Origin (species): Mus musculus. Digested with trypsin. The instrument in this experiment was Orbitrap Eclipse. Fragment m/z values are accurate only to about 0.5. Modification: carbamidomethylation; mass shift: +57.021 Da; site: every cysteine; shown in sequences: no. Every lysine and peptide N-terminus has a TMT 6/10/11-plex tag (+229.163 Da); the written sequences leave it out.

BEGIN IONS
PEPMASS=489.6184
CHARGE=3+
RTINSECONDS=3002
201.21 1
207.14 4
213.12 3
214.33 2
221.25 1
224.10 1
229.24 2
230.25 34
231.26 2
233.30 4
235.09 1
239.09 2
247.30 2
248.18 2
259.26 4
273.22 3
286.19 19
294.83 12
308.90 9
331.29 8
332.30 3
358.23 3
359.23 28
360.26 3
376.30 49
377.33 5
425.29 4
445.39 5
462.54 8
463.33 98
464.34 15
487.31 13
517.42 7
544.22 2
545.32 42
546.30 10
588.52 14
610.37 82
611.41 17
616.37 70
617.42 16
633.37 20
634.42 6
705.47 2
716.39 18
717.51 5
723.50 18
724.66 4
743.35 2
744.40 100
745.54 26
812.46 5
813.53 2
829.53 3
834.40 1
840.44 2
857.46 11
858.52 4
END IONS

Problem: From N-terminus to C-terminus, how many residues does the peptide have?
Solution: A total of 8 residues.

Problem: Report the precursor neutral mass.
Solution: It is 1465.833 Da, since (m/z − 1.00728) × 3 gives that value.

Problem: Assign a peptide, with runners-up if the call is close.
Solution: EWAQIFSK
Certainty: firm, 99%
Also possible: -

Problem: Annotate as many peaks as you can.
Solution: 308.90 (b3^2+), 331.29 (a1), 359.23 (b1), 360.26 (b1 13C), 376.30 (y1), 377.33 (y1 13C), 445.39 (y2-H2O), 463.33 (y2), 464.34 (y2 13C), 517.42 (a2), 545.32 (b2), 610.37 (y3), 611.41 (y3 13C), 616.37 (b3), 617.42 (b3 13C), 723.50 (y4), 724.66 (y4 13C), 744.40 (b4), 745.54 (b4 13C), 857.46 (b5), 858.52 (b5 13C)